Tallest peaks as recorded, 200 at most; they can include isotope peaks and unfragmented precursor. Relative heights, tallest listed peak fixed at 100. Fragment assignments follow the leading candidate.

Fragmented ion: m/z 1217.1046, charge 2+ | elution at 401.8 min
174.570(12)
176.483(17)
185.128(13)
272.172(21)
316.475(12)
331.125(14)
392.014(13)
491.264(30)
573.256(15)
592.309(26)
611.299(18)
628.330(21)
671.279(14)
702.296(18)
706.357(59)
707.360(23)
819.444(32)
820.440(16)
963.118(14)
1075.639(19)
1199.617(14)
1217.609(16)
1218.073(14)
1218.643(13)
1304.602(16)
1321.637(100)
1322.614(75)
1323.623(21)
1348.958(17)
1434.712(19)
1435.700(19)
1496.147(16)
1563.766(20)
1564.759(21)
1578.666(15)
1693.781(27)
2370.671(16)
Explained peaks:
y4 491.26
y5 +T 592.31
y6 +N 706.36
y7 +L 819.44
y11 1321.64
y12 +I 1434.71
y13 +E 1563.77
b2 +LA 185.13
b6 628.33
y11-NH3 1304.60
b6-NH3 611.30
internal TND 331.13
y6 M+1 707.36
y7 M+1 820.44
y13 M+1 1564.76
Leading candidate: LAITNDLEEIC[+57.0215]NEVLNTC[+57.0215]LAK
Probability correct: 0.90
Alternatives: none
PTMs: carbamidomethylation on C11 and carbamidomethylation on C18
Formula: C102H173N27O37S2
Calculated mass: 2432.1927 Da
Precursor mass error: +0.8 ppm
Share of listed intensity explained: 50%
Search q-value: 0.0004
Order taken from the database: L1-A2, I3-D6, L7-E8, C11-V14, C18-K21

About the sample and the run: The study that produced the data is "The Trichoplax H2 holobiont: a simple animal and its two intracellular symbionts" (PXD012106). The biological material was derived from Trichoplax sp. H2. Recorded for this sample: material: whole animals. Digestion enzyme: trypsin. Note that the data were acquired on Q Exactive with HCD fragmentation.